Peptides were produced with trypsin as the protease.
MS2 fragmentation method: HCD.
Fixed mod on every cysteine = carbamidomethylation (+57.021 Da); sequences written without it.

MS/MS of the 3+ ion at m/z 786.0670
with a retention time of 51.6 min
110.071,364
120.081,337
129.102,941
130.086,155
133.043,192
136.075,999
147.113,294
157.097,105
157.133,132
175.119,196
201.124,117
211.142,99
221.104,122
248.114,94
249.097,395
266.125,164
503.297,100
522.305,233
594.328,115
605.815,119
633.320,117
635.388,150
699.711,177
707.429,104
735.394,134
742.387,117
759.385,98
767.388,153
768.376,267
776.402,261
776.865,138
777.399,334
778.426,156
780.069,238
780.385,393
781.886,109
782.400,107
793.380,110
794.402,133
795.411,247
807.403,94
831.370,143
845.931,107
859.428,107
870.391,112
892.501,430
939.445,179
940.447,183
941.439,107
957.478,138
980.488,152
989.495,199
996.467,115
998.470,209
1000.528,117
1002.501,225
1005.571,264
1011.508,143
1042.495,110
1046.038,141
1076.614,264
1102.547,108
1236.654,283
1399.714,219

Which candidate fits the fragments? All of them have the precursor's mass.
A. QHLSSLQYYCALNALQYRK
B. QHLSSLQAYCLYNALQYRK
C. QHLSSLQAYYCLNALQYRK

Answer: A, QHLSSLQYYCALNALQYRK.

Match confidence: 99%
Peaks accounted for:
110.071: imm(H)
129.102: y1-H2O+
130.086: y1-NH3+
133.043: imm(C(cam))
136.075: imm(Y)
147.113: y1+
201.124: int(LS)
248.114: b2-H2O+
249.097: b2-NH3+
266.125: b2+
503.297: y8++
594.328: y4+
707.429: y5+
776.402: b7-H2O+
777.399: b7-NH3+
780.069: p-H2O+++
780.385: p-NH3+++
781.886: y12++
794.402: b7+
845.931: y13++
892.501: y7+
940.447: b8-NH3+
957.478: b8+
980.488: y16-H2O++
989.495: y16++
1005.571: y8+
1046.038: y17++
1076.614: y9+
1102.547: b9-H2O+
1236.654: y10+
1399.714: y11+